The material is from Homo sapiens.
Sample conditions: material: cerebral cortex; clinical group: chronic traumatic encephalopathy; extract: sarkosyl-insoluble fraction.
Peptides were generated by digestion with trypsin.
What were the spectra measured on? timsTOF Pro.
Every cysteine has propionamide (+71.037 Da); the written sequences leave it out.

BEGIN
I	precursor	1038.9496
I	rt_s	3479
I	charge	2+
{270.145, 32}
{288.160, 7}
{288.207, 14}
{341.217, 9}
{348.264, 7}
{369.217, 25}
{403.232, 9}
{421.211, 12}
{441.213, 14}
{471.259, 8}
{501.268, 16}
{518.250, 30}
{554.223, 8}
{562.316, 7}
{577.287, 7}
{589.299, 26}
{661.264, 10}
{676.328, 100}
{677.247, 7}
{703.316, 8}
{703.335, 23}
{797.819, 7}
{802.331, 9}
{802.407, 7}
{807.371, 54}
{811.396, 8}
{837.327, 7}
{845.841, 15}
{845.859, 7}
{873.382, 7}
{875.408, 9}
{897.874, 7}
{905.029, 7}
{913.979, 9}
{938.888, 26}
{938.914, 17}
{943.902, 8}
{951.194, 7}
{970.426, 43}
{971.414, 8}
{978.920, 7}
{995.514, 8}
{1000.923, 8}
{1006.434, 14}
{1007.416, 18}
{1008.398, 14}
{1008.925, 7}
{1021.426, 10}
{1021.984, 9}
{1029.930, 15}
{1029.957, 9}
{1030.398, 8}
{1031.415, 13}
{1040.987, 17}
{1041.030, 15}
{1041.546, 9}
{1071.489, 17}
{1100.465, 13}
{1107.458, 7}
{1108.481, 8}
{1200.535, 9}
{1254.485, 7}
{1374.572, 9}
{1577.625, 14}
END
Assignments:
- y6, 676.33
- y7, 807.37
- y8, 970.43
- b3-H2O, 270.15
- y4, 518.25
- y16^2, 938.89
- y5, 589.30
- b4-H2O, 369.22
- b7, 703.34
- y9, 1071.49
- b5, 501.27
- y14^2, 845.84
- parent-H2O^2, 1029.93
- y2, 288.21
- b9, 1006.43
- y11, 1374.57
- y3, 403.23
- y10, 1200.54
- b10, 1107.46
- b3, 288.16
- y14-NH3^2, 837.33
Suggested sequence: SISVNSDCETYMSADDLR [99%]
Elemental formula: C83H133N23O35S2; Calculated mass: 2075.8776 Da; Mass error: +3.4 ppm; Bond coverage: 14 of 17; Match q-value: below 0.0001; Protein: Serine/threonine-protein phosphatase 2A 55 kDa regulatory subunit B gamma isoform (PPP2R2C, Q9Y2T4); Protein's organism: Homo sapiens; Observed mass: 2075.885 Da